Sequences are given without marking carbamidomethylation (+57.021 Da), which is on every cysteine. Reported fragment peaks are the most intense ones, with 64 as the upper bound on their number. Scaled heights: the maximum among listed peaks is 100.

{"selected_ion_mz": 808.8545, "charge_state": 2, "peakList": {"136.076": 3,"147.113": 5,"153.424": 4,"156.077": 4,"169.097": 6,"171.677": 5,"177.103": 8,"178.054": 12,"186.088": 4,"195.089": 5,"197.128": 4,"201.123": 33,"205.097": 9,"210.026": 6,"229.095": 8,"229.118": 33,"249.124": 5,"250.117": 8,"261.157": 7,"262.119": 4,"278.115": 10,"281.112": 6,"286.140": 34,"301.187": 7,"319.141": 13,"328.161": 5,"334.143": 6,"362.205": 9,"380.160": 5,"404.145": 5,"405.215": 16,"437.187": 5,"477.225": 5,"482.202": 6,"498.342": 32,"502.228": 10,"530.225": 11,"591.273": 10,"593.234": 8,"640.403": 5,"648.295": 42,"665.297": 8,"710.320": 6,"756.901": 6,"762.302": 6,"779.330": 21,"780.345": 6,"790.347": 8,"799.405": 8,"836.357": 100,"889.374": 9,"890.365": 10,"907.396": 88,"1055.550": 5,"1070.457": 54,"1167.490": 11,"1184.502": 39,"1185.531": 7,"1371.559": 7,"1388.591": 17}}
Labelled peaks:
147.113 → y1
261.157 → y2
362.205 → y3
591.273 → y5
648.295 → y6
779.330 → y7
836.357 → y8
907.396 → y9
1070.457 → y10
1184.502 → y11
1388.591 → y13
229.118 → b2
286.140 → b3
710.320 → b6
762.302 → y7-NH3
890.365 → y9-NH3
1371.559 → y13-NH3
530.225 → b5-NH3
201.123 → a2
177.103 → internal GF-CO
205.097 → internal GF
250.117 → internal NY-CO
262.119 → internal FN
278.115 → internal NY
319.141 → internal GFN
482.202 → internal GFNY
136.076 → Imm-Y
Peptide: VEGFNYAGMGNS(fo)TNK
Estimated confidence: 0.85
Other possibilities: VEGFNYAGMGNST(fo)NK [0.05]
PTMs: formylation on S12 | Calculated monoisotopic mass: 1615.6937 Da | Share of listed intensity explained: 71% | Protein: ATP-dependent RNA helicase A (Dhx9, O70133) | Observed mass: 1615.694 Da

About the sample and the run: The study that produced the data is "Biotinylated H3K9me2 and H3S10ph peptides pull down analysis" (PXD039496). The sample originates from Mus musculus. Mouse spermatogonial stem cells were differentiated in vitro for 48 h by co-culture with testicular somatic cells, and lysates were used for pull-down with biotinylated histone H3 peptides. Unmodified H3, H3K9me2 and H3S10ph peptide baits (three replicates each) were compared to identify modification-specific binding proteins. Proteolysis: trypsin. Acquisition instrument: Orbitrap Fusion Lumos. The peak lists were processed by MaxQuant, which moves fragments of known charge to their 1+ m/z.